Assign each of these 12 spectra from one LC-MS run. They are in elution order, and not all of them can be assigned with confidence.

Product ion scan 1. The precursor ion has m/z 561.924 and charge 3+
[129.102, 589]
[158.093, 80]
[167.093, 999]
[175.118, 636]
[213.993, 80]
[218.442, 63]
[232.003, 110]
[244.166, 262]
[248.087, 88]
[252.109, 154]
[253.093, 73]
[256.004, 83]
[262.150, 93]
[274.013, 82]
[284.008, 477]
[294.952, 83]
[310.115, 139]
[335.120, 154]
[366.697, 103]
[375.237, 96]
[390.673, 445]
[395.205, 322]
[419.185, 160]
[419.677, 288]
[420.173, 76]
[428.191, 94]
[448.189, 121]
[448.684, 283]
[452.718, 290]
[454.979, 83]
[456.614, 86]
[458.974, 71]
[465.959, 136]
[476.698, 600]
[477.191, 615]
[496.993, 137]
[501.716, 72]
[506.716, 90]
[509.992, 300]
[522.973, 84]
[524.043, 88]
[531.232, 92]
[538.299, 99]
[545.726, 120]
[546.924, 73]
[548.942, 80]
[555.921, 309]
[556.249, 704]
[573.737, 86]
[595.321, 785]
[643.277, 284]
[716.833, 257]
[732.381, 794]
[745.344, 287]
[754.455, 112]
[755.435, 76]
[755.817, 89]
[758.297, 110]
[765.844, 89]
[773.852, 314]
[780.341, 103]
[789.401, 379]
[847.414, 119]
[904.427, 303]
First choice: HNERQDDH(cam)GYISR (weak); else HNERQDD(cam)HGYISR (very weak)
Annotation, taking the likeliest candidate: y1-17 at 158.093; y1 at 175.118; b2 at 252.109; y2 at 262.150; y3 at 375.237; b6^2 at 390.673; y6^2 at 395.205; b7^2 at 448.189; y7^2 at 452.718; y8-17^2 at 501.716; y4 at 538.299; p-18^3 at 555.921; p-17^3 at 556.249; b9^2 at 573.737; y5 at 595.321; y11^2 at 716.833; y12^2 at 773.852; b6 at 780.341; y6 at 789.401; y7 at 904.427

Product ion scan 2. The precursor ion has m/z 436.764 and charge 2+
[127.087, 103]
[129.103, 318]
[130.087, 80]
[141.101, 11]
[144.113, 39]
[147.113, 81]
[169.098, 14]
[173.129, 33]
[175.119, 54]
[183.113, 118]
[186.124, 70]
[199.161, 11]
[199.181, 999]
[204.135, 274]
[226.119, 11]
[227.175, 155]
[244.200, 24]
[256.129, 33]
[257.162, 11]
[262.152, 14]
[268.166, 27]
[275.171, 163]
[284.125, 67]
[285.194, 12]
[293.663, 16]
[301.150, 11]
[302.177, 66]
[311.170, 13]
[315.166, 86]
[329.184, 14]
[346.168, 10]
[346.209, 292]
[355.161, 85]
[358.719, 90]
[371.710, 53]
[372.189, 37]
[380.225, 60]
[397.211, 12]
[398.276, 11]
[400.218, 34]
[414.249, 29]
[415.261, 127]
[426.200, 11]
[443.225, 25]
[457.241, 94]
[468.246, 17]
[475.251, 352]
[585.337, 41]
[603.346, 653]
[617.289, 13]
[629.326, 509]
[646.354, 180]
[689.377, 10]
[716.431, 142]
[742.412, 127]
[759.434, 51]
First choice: (carb)-LIKEAAGK (weak); else LIK(carb)EAAGK (very weak)
Annotation, taking the likeliest candidate: a1 at 129.103; y1-17 at 130.087; y1 at 147.113; y2-18 at 186.124; y2 at 204.135; y3-18 at 257.162; y3 at 275.171; y6-17^2 at 293.663; y6^2 at 302.177; y4-17 at 329.184; y4 at 346.209; y7^2 at 358.719; b3 at 398.276; KEAA internal at 400.218; y5-18 at 457.241; y5 at 475.251; y6-18 at 585.337; y6 at 603.346; y7 at 716.431

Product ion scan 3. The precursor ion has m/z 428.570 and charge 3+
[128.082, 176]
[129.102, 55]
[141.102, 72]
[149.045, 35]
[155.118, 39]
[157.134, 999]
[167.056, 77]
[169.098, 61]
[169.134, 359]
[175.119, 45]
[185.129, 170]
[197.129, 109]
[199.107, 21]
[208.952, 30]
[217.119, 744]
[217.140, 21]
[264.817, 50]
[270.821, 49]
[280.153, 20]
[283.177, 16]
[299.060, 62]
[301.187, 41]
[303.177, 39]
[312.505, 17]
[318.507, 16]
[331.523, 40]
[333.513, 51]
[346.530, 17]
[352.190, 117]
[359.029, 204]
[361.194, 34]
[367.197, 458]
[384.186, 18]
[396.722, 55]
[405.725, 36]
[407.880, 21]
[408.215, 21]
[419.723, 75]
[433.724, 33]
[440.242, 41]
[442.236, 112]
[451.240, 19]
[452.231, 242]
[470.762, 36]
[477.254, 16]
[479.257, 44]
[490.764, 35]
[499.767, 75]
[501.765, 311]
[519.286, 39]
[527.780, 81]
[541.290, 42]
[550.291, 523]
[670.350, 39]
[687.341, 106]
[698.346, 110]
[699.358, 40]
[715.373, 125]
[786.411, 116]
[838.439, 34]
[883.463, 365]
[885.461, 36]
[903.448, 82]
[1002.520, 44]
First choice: no peptide assigned

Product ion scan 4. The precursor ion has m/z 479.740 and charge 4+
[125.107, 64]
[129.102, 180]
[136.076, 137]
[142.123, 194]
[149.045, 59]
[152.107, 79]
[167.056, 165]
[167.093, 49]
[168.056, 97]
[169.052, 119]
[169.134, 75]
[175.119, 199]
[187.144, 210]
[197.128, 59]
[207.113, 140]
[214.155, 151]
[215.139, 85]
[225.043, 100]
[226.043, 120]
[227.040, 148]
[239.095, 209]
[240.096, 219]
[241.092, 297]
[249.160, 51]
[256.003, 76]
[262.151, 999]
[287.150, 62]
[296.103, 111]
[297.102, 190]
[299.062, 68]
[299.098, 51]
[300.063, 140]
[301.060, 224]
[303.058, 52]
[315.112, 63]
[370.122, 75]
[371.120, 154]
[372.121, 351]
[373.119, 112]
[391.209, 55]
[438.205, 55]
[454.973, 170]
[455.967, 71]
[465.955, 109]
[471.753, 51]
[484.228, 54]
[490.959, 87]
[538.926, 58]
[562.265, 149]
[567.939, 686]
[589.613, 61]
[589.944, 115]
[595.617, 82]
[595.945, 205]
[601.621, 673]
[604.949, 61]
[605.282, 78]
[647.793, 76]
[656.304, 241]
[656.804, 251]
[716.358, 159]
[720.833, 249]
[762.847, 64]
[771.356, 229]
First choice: LTSFRPAAC(cam)ANH(cam)RDSR (very weak); else LTSFRPAAC(cam)ANHRD(cam)SR (very weak)
Annotation, taking the likeliest candidate: y1 at 175.119; a2 at 187.144; b2-18 at 197.128; b2 at 215.139; y2 at 262.151; SFR internal at 391.209; y13^3 at 538.926; y14^3 at 567.939; y15^3 at 601.621; y11-17^2 at 647.793; y11^2 at 656.304; y11^2 13C at 656.804

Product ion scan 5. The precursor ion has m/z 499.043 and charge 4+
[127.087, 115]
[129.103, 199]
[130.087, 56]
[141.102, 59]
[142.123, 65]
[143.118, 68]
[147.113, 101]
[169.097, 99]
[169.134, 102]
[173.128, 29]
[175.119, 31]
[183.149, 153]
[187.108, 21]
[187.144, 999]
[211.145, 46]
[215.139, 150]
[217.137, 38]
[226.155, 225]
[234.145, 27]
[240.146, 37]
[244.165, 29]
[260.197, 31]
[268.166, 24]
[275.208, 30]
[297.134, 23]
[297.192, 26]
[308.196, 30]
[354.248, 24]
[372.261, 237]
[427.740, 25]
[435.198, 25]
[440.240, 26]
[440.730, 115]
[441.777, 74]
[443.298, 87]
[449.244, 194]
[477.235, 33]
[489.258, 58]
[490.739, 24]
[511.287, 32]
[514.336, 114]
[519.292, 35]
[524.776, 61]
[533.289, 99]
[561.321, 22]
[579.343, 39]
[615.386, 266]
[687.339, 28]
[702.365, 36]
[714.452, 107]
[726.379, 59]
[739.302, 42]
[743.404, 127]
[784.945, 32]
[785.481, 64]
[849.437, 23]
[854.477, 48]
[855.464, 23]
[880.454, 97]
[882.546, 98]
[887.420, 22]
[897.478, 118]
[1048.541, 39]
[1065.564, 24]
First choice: unknown

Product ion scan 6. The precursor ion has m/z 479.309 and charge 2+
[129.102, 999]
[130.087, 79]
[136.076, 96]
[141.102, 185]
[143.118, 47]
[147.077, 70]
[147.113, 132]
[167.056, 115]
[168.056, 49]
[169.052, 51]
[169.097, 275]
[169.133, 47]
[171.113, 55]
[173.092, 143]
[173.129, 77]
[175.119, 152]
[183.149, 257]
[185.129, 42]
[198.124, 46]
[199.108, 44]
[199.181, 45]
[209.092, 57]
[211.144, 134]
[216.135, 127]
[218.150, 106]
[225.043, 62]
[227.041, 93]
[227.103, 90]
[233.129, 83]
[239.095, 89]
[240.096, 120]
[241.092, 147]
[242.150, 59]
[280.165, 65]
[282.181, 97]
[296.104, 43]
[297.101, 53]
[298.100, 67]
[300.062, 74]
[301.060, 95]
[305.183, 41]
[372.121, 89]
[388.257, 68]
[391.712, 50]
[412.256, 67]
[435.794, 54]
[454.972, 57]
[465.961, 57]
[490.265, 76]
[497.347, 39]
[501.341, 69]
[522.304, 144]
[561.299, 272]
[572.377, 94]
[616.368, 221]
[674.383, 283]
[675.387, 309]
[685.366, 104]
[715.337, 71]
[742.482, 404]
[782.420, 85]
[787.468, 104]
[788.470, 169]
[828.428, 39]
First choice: SKGLALGIAK (very strong)
Annotation: y1-18 at 129.102; y1-17 at 130.087; y1 at 147.113; b2-18 at 198.124; b2-17 at 199.108; b2 at 216.135; y2 at 218.150; y4 at 388.257; y9^2 at 435.794; y5 at 501.341; y6 at 572.377; y8 at 742.482

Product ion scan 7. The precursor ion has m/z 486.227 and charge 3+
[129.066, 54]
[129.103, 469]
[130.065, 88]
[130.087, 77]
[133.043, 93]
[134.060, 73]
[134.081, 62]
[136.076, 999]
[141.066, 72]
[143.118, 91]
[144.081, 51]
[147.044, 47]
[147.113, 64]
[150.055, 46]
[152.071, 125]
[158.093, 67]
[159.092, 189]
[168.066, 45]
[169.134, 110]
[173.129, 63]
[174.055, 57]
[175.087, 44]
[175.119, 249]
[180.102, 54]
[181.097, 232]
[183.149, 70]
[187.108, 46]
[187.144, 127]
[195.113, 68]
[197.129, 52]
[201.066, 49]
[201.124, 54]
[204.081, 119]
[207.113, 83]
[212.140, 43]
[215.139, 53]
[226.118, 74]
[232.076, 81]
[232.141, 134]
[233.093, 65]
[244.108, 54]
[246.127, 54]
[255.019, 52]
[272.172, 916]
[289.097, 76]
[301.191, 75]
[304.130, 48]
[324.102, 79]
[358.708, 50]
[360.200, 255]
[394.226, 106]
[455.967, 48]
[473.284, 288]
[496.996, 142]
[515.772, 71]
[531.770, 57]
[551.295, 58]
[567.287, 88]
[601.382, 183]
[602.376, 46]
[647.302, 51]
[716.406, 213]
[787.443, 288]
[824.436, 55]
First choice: YC(cam)AGW(diox)ADKIQGR (strong)
Annotation: AG internal at 129.066; immonium C(cam) at 133.043; immonium Y at 136.076; y1-17 at 158.093; immonium W at 159.092; y1 at 175.119; C(cam)A-28 internal at 204.081; C(cam)A internal at 232.076; y2 at 232.141; C(cam)AG internal at 289.097; y5^2 at 301.191; b2 at 324.102; y6^2 at 358.708; y3 at 360.200; y7^2 at 394.226; y4 at 473.284; y9^2 at 531.770; y10^2 at 567.287; y5 at 601.382; y11^2 at 647.302; y6 at 716.406; y7 at 787.443

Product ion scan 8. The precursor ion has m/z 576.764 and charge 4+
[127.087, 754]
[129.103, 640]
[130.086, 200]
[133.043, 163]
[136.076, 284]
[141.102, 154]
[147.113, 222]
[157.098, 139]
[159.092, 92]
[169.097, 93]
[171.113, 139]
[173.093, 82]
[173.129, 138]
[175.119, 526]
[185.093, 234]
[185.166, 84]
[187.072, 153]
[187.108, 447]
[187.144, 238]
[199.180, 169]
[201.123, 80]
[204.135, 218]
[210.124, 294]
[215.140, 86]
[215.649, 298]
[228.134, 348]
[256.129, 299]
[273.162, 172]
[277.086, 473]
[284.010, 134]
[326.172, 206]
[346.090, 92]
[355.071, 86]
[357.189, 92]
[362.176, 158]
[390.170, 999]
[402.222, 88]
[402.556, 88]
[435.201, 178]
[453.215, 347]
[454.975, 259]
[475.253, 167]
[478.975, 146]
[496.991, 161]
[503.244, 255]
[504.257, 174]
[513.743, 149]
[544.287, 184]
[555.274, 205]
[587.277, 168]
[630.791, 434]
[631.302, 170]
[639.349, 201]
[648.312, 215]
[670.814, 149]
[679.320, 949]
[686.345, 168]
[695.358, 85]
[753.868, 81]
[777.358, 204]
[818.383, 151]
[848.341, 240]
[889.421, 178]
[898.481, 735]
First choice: M(ox)EIIDDDVPSFHAH(cam)GYQEK (weak); else M(ox)EIIDDDVPSFHAHGYQE(cam)K (very weak)
Annotation, taking the likeliest candidate: y1-18 at 129.103; y1-17 at 130.086; immonium Y at 136.076; y1 at 147.113; b2 at 277.086; b3-64 at 326.172; DDD internal at 346.090; a3 at 362.176; b3 at 390.170; y11^3 at 453.215; y8^2 at 513.743; y9^2 at 587.277; y10^2 at 630.791; y11-17^2 at 670.814; y11^2 at 679.320; y13-18^2 at 777.358; y6 at 818.383; b7 at 848.341; y7 at 889.421

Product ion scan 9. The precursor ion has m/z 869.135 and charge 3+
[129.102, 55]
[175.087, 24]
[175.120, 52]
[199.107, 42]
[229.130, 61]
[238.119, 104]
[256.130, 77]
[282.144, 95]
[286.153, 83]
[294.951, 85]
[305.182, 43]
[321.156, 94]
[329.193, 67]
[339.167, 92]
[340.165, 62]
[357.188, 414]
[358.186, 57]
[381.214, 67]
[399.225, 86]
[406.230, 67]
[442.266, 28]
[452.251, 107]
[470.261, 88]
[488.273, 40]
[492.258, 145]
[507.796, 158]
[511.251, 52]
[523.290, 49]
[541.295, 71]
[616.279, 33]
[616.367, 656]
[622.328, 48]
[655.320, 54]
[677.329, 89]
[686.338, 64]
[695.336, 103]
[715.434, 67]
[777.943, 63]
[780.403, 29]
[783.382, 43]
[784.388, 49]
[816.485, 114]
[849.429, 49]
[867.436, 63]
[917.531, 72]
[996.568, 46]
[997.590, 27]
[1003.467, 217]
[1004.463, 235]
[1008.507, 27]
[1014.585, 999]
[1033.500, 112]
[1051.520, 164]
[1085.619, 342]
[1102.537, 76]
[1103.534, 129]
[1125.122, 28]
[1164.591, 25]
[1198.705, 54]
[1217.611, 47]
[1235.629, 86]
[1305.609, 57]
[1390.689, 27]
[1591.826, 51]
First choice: (carb)-GKGAPPAGTSPSPGTTLAPTTVPITSAK (weak); else GK(carb)GAPPAGTSPSPGTTLAPTTVPITSAK (very weak)
Annotation, taking the likeliest candidate: y1-18 at 129.102; PT internal at 199.107; b2 at 229.130; PGT-18 internal at 238.119; PGT internal at 256.130; PSP internal at 282.144; b3 at 286.153; y3 at 305.182; a4 at 329.193; PSPG internal at 339.167; b4-17 at 340.165; b4 at 357.188; PTTV internal at 399.225; y4 at 406.230; PGTTL internal at 470.261; y10^2 at 507.796; PPAGTS internal at 511.251; PGTTLA internal at 541.295; y6 at 616.367; b7 at 622.328; b16-18^2 at 695.336; y7 at 715.434; y16^2 at 777.943; b9 at 780.403; y8 at 816.485; b10-18 at 849.429; b10 at 867.436; y9 at 917.531; y10-18 at 996.568; y10 at 1014.585; b12-18 at 1033.500; b12 at 1051.520; y11 at 1085.619; y12 at 1198.705; b18 at 1591.826

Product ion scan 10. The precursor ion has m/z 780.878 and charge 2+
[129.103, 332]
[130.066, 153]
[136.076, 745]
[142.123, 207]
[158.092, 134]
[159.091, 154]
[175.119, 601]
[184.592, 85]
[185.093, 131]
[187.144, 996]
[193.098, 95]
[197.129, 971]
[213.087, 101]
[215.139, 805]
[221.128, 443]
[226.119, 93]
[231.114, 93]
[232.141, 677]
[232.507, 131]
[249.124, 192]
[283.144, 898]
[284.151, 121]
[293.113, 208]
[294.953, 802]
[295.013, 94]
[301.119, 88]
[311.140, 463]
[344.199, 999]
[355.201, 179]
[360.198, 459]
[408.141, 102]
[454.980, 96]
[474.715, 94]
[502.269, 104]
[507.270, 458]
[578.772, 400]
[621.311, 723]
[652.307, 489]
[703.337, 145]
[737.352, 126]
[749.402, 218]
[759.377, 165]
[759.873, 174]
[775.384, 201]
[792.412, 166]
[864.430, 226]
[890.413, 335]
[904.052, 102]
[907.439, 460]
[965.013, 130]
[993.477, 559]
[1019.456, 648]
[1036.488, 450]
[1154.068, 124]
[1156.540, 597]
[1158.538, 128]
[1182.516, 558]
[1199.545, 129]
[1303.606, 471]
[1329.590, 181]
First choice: unknown

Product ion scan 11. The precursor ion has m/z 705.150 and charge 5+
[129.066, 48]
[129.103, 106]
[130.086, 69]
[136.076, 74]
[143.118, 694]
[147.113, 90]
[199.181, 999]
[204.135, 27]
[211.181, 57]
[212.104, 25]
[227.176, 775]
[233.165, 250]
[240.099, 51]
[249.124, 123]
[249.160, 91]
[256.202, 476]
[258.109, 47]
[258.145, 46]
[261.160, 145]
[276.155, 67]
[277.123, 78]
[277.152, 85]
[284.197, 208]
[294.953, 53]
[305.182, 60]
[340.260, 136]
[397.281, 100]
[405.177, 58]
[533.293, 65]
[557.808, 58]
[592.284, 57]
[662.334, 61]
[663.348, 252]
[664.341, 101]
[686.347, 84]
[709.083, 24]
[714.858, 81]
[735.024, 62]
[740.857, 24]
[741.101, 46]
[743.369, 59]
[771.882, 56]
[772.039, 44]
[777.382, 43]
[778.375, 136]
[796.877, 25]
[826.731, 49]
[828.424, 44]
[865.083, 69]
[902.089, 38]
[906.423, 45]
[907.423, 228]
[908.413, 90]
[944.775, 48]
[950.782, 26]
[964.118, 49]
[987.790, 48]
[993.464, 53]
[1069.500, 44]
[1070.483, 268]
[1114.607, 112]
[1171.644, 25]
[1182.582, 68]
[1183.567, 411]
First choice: not identified

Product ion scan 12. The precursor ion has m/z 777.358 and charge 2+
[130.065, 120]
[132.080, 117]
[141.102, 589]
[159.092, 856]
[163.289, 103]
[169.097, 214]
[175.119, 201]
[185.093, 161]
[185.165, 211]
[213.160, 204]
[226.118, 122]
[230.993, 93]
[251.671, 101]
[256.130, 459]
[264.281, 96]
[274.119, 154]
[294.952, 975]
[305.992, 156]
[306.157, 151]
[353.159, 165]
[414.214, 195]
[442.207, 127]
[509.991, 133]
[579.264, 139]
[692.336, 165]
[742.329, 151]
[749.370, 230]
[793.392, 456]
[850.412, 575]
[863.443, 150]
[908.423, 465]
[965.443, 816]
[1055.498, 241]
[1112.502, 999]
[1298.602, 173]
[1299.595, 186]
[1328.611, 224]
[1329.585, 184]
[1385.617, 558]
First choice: APSWFDTGLSE(cam)MR (moderate)
Annotation: a2 at 141.102; immonium W at 159.092; b2 at 169.097; y1 at 175.119; PS internal at 185.093; b3 at 256.130; SW internal at 274.119; y2 at 306.157; a4 at 414.214; b4 at 442.207; y4 at 579.264; y5 at 692.336; y6 at 749.370; y7 at 850.412; y8 at 965.443; y9 at 1112.502; y10 at 1298.602; y10 13C at 1299.595; y11 at 1385.617

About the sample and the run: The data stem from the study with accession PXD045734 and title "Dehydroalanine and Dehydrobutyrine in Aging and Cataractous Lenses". The sample under study is from Homo sapiens. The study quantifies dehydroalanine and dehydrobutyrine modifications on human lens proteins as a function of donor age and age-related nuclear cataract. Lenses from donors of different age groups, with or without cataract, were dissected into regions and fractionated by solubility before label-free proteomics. Conditions of this sample: material: lens fiber cells; extract: urea-insoluble fraction; lens region: cortex. The peptides result from digestion with trypsin. MS instrument: Q Exactive | fragmentation: HCD.